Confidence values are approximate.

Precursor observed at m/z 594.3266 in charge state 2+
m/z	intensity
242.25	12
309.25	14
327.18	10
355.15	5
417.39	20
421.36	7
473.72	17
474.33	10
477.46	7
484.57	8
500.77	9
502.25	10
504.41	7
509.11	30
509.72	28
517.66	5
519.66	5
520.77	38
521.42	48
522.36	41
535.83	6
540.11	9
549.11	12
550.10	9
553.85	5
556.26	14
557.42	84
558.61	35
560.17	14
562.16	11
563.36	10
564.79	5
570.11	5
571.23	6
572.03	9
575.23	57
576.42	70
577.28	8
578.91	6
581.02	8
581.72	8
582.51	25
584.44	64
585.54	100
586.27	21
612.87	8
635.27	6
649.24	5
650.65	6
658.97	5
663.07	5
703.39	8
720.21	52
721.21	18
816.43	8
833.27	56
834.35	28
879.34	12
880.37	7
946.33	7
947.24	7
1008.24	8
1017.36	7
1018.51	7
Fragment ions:
585.54 precursor-H2O²⁺
833.27 y6
720.21 y5
509.11 y8²⁺
834.35 y6 iso1
417.39 y6²⁺
721.21 y5 iso1
473.72 y7²⁺
560.17 y4
879.34 b8
327.18 a4
946.33 y7
880.37 b8 iso1
1017.36 y8
355.15 b4
First choice: AVAILC[Carbamidomethyl]NHQR[Label:13C(6)] (secure)
Mods: carbamidomethylation on C6 and a heavy SILAC label on R10 | Chemical formula: C43[13C]6H84N18O14S | Error: +4.2 ppm | Intensity explained: 32% | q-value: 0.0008 | From protein: DNA topoisomerase 1 (Top1, Q04750) | Position in protein: 627-636 | Measured neutral mass: 1186.639 Da

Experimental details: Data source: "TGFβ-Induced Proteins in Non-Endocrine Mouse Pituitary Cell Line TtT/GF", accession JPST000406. Sample origin: Mus musculus. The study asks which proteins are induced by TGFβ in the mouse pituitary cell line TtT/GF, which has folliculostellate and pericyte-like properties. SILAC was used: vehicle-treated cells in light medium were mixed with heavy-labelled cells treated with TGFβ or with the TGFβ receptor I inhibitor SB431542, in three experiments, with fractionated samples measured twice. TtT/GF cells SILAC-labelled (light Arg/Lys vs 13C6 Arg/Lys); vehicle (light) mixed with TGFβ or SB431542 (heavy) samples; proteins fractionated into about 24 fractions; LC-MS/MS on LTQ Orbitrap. Peptides were generated by digestion with trypsin. For these measurements the instrument was LTQ Orbitrap. Low-resolution MS/MS; allow 0.5 m/z on fragment masses.